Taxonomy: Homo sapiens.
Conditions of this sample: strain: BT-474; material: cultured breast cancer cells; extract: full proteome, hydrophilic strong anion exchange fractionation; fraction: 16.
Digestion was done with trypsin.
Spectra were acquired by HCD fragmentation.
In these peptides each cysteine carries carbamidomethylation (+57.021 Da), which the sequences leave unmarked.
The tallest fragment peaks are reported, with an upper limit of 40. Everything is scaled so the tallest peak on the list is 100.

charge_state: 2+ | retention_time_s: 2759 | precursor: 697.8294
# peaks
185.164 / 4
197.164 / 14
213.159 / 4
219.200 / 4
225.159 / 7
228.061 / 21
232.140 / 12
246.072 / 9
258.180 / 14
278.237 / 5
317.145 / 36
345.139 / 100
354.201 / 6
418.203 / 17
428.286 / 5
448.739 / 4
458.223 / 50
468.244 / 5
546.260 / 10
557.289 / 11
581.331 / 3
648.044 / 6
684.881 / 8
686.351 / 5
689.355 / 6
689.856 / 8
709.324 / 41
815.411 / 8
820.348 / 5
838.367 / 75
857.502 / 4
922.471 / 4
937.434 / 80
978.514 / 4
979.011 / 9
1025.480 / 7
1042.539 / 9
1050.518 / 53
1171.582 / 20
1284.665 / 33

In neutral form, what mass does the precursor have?
1393.644 Da. Working: subtract the proton mass 1.00728 from the m/z, then multiply by 2.

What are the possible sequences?
[+43.0058]-SDVLVEYQGEGR
Conf.: 0.99
Also possible: none in contention

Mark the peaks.
b3 (345.139); y8 (937.434); y7 (838.367); y9 (1050.518); b4 (458.223); y6 (709.324); a3 (317.145); b2-H2O (228.061); y4 (418.203); y2 (232.140); b5 (557.289); y5 (546.260); b2 (246.072); y7-H2O (820.348); int VL-CO (185.164); int VL (213.159)

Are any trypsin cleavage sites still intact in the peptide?
Missed sites: 0.

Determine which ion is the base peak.
m/z 345.139 represents b3, namely the first 3 residues (SDV), charge 1+.

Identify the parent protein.
N-acetylglucosamine-6-sulfatase (GNS, P15586), residues 410 to 421.